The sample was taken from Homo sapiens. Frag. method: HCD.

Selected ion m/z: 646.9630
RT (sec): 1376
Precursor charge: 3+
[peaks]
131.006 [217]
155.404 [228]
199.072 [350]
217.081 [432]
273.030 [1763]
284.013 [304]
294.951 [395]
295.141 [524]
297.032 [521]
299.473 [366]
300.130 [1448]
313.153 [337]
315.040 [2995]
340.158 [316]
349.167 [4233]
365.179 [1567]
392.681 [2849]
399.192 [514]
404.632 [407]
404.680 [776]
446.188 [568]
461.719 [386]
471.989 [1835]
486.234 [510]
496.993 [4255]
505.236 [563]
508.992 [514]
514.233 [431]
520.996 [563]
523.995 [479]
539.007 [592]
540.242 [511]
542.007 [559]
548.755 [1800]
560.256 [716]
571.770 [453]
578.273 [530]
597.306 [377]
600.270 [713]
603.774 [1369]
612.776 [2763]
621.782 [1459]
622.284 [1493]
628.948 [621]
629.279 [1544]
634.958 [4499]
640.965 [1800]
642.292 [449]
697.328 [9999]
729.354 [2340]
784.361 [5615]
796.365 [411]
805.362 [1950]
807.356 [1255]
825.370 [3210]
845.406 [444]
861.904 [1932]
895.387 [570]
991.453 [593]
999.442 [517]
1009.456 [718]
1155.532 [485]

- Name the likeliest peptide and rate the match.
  {"ESLSTHTSPSQSPNSVHGS": "near certain"}

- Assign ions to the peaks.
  [(697.33, "y7"), (784.36, "y8"), (349.17, "y7++"), (825.37, "b8-H2O"), (392.68, "y8++"), (612.78, "b12-H2O++"), (805.36, "y16++"), (861.90, "y17++"), (548.76, "y11++"), (640.97, "precursor-H2O+++"), (622.28, "b12++ isotope"), (621.78, "b12++"), (300.13, "y3"), (1009.46, "b10-H2O"), (600.27, "y6"), (895.39, "y9-NH3"), (505.24, "b10-H2O++"), (578.27, "b11++"), (295.14, "internal PSQ-H2O"), (999.44, "y10"), (399.19, "y4"), (540.24, "y11-NH3++"), (486.23, "y5"), (1155.53, "b11"), (217.08, "b2"), (514.23, "b10++"), (796.37, "y16-H2O++"), (461.72, "b9-H2O++"), (199.07, "b2-H2O"), (313.15, "internal PSQ"), (340.16, "y7-H2O++")]

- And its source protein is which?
  Rabenosyn-5 (RBSN, Q9H1K0), residues 208 to 226.

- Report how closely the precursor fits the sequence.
  Theoretical m/z 646.9644; mass error -2.2 ppm.